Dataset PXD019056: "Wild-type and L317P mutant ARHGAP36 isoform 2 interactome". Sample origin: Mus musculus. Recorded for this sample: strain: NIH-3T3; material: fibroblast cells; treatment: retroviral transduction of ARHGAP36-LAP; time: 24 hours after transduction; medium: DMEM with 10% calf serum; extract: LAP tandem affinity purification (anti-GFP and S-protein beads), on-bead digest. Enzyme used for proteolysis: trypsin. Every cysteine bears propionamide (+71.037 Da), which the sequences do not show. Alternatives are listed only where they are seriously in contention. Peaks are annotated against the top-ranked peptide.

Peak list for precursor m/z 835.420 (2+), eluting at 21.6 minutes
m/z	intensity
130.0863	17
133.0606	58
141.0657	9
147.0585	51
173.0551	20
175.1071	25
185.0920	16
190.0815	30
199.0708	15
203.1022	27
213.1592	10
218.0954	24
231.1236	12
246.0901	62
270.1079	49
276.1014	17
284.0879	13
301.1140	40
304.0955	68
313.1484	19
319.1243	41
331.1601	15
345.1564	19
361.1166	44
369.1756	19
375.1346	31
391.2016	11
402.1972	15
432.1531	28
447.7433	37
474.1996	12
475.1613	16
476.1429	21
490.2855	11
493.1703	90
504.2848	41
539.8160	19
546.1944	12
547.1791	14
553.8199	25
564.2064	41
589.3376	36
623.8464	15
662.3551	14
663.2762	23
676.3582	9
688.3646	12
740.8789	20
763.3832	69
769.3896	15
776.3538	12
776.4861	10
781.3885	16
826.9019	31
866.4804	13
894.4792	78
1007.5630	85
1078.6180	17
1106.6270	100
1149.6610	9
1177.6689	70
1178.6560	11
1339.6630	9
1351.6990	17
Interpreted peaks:
| m/z | ion |
|---|---|
| 133.0606 | y1 |
| 190.0815 | y2 |
| 319.1243 | y3 |
| 493.1703 | y4 |
| 564.2064 | y5 |
| 663.2762 | y6 |
| 776.3538 | y7 |
| 1339.6630 | y12 |
| 203.1022 | b2 |
| 331.1601 | b3 |
| 402.1972 | b4 |
| 781.3885 | b7 |
| 391.2016 | b7 2+ |
| 894.4792 | b8 |
| 447.7433 | b8 2+ |
| 1007.5630 | b9 |
| 504.2848 | b9 2+ |
| 1106.6270 | b10 |
| 553.8199 | b10 2+ |
| 1177.6689 | b11 |
| 589.3376 | b11 2+ |
| 1351.6990 | b12 |
| 676.3582 | b12 2+ |
| 740.8789 | b13 2+ |
| 769.3896 | b14 2+ |
| 173.0551 | y2-NH3 |
| 301.1140 | y3-H2O |
| 475.1613 | y4-H2O |
| 476.1429 | y4-NH3 |
| 546.1944 | y5-H2O |
| 547.1791 | y5-NH3 |
| 185.0920 | b2-H2O |
| 313.1484 | b3-H2O |
| 763.3832 | b7-H2O |
| 175.1071 | a2 |
| 866.4804 | a8 |
| 826.9019 | parent-NH3 2+ |
| 213.1592 | int(IV) |
| 218.0954 | int(AC-CO) |
| 246.0901 | int(AC) |
| 276.1014 | int(CE-CO) |
| 304.0955 | int(CE) |
| 345.1564 | int(VAC) |
| 361.1166 | int(CEG) |
| 375.1346 | int(ACE) |
| 432.1531 | int(ACEG) |
| 474.1996 | int(VACE) |
ID: TTQANKHIIVACEGN, 0.99
Mods: only the fixed ones | Elemental formula: C69H116N22O24S | Theoretical neutral mass: 1668.8254 Da | Intensity explained: 84% | Protein match: Ribonuclease pancreatic (RNASE1, P61823) | Residues: 125-139 | Organism: Bos taurus | Measured neutral mass: 1668.825 Da | Order not shown by the fragments: N5-H7